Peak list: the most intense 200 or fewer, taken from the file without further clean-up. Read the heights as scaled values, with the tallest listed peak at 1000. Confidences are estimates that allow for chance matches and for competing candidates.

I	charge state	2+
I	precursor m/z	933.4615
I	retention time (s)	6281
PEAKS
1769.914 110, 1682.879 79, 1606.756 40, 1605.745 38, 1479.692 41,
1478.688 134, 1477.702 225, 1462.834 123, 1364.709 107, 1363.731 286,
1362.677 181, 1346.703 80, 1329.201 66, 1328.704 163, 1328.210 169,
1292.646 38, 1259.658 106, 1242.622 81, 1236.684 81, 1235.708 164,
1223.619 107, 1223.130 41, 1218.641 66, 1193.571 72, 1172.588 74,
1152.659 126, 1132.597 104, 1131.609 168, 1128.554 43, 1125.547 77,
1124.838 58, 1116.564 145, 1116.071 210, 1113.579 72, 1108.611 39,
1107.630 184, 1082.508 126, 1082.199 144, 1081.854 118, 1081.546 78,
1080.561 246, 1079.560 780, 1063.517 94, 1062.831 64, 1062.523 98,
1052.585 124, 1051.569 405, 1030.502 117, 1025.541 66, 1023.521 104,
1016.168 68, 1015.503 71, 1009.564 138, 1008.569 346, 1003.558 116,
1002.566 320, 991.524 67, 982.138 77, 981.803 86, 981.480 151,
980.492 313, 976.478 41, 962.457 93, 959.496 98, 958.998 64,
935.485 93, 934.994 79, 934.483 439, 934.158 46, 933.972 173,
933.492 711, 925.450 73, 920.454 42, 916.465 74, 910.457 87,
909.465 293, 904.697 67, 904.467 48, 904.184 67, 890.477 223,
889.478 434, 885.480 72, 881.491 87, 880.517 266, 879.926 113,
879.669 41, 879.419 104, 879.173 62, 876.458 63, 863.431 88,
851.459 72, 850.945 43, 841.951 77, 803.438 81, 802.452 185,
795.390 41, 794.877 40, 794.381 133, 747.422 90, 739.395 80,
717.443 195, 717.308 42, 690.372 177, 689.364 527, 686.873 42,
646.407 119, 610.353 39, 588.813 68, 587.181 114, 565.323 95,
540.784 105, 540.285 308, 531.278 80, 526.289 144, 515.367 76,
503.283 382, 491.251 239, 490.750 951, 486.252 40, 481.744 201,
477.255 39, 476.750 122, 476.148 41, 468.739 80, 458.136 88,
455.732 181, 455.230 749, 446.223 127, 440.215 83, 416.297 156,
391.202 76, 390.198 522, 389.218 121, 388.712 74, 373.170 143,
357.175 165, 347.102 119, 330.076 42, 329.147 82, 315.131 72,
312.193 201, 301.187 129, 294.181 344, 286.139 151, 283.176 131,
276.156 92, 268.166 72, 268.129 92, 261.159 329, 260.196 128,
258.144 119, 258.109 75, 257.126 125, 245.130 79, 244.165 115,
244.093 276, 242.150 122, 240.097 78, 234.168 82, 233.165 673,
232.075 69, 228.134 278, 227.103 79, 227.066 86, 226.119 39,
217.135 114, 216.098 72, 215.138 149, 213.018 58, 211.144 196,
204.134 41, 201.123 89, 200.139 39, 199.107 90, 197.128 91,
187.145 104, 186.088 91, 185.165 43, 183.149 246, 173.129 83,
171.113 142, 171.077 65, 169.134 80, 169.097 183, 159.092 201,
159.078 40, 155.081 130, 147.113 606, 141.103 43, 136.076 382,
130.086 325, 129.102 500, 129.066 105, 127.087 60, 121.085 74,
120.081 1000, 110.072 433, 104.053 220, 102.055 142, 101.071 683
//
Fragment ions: 147.113 = y1 | 276.156 = y2 | 390.198 = y3 | 503.283 = y4 | 689.364 = y5 | 802.452 = y6 | 889.478 = y7 | 1002.566 = y8 | 1131.609 = y9 | 1259.658 = y10 | 1362.677 = y11 | 1477.702 = y12 | 1605.745 = y13 | 261.159 = b2 | 389.218 = b3 | 129.102 = y1-H2O | 130.086 = y1-NH3 | 258.144 = y2-H2O | 373.170 = y3-NH3 | 486.252 = y4-NH3 | 1242.622 = y10-NH3 | 794.381 = y13-H2O^2 | 717.308 = b6-H2O | 233.165 = a2 | 347.102 = internal-QDC | 357.175 = internal-LQD | 476.148 = internal-DCQE | 101.071 = immonium Q | 102.055 = immonium E | 120.081 = immonium F | 159.092 = immonium W | 121.085 = immonium F isotope | 234.168 = a2 isotope | 391.202 = y3 isotope | 690.372 = y5 isotope | 794.877 = y13-H2O^2 isotope | 890.477 = y7 isotope | 1606.756 = y13 isotope
Top candidate: FLQDCQELSLWINEK
Probability: 0.99
Elemental formula: C84H128N20O26S; Calculated mass: 1864.9029 Da; Bond coverage: 13 of 14; Protein: Spectrin beta chain, non-erythrocytic 1 (Sptbn1, Q62261); Organism: Mus musculus; Order taken from the database: F1-L2
Probable second peptide in the scan: IGRTHTQDAVPLTLGQEFSGYVQQVQYAMVRIK/4 at m/z 934.25, with 171.113 = b2 | 260.196 = y2 | 416.297 = y3 | 515.367 = y4 | 565.323 = b5 | 646.407 = y5 | 717.443 = y6 | 980.492 = b9 | 1008.569 = y8 | 1079.560 = b10 | 1107.630 = y9

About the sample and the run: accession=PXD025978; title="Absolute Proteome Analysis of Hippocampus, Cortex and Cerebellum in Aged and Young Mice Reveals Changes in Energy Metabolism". Sample species: Mus musculus. Recorded for this sample: strain: C57BL/10J; extract: SDS lysate, MED FASP LysC and trypsin digest. The proteins underwent trypsin digestion. Fragmentation was carried out by HCD, with Q Exactive HF as the instrument.